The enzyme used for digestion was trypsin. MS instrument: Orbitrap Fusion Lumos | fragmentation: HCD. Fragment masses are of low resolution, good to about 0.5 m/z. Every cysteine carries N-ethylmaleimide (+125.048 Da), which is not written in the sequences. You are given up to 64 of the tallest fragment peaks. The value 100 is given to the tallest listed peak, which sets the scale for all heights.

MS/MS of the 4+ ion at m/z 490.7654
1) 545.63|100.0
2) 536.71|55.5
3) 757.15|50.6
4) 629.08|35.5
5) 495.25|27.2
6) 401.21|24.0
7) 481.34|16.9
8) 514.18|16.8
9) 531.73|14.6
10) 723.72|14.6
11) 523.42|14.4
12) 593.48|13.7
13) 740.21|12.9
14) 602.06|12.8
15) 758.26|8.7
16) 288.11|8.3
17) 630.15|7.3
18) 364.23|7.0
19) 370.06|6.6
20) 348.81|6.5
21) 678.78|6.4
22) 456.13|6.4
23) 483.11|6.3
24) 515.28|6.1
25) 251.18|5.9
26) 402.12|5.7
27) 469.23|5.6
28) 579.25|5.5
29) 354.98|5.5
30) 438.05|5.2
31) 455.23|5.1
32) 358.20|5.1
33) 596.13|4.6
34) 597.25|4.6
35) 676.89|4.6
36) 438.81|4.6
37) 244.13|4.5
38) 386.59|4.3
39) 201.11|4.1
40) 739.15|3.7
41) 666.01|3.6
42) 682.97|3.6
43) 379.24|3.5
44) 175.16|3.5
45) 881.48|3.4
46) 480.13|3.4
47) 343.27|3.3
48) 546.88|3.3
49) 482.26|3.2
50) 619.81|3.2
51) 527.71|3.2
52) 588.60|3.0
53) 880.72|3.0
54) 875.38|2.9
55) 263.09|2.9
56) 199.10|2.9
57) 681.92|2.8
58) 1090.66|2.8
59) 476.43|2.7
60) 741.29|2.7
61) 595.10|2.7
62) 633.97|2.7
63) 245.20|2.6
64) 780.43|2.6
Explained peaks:
mz,ion
545.63,b10(2+)
536.71,b10-18(2+)
757.15,y6
629.08,y5
495.25,b9(2+)
401.21,y3
514.18,y4
723.72,b13(2+)
740.21,y6-17
602.06,b11(2+)
758.26,y6 isotope
288.11,y2
630.15,y5 isotope
515.28,y4 isotope
251.18,b2
402.12,y3 isotope
438.05,b8(2+)
175.16,y1
875.38,b8
741.29,y6-17 isotope
780.43,b14(2+)
ID: LHMGHALDNTLQDILIR 0.99
Modified residues: none; Chemical formula: C85H142N26O25S; Intensity explained: 65%; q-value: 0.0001; Measured neutral mass: 1959.032 Da